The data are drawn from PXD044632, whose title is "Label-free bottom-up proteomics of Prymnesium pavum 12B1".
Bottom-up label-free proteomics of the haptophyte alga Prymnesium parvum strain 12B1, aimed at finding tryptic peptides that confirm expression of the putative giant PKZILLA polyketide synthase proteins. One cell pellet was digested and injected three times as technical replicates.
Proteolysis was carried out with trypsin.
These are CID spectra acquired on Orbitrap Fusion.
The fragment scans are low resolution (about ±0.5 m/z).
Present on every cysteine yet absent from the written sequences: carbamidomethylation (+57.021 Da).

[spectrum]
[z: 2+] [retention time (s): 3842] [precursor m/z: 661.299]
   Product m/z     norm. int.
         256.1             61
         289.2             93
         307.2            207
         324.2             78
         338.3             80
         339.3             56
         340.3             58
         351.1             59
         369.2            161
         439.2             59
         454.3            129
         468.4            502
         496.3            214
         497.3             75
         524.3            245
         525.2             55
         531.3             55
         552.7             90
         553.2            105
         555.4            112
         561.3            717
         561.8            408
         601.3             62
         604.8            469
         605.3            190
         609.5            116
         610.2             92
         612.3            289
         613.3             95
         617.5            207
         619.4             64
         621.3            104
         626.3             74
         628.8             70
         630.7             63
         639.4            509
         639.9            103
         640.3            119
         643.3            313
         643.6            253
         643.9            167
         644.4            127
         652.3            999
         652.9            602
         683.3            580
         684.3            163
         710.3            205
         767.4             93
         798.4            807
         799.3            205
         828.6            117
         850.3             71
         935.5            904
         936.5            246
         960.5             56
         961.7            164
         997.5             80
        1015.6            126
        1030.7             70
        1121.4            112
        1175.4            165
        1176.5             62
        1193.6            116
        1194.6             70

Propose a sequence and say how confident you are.
LSWHDAGTFCK [99%]

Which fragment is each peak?
| m/z | ion |
|---|---|
| 289.2 | y_2-H2O |
| 307.2 | y_2 |
| 369.2 | b_3-H2O |
| 454.3 | y_3 |
| 468.4 | y_8^2 |
| 496.3 | a_4 |
| 524.3 | b_4 |
| 525.2 | b_4+i |
| 555.4 | y_4 |
| 561.3 | y_9^2 |
| 604.8 | y_10^2 |
| 612.3 | y_5 |
| 613.3 | y_5+i |
| 621.3 | b_5-H2O |
| 639.4 | b_5 |
| 652.3 | p-H2O^2 |
| 683.3 | y_6 |
| 684.3 | y_6+i |
| 710.3 | b_6 |
| 767.4 | b_7 |
| 798.4 | y_7 |
| 799.3 | y_7+i |
| 850.3 | b_8-H2O |
| 935.5 | y_8 |
| 936.5 | y_8+i |
| 997.5 | b_9-H2O |
| 1015.6 | b_9 |
| 1121.4 | y_9 |
| 1175.4 | b_10 |
| 1176.5 | b_10+i |

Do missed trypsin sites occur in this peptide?
Missed cleavages: none.

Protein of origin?
Plant heme peroxidase family profile domain-containing protein (AB1Y20_001053, A0AB34K9R8), residues 61 to 71.

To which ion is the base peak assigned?
That's p-H2O^2 at m/z 652.3, in other words the whole peptide after loss of water.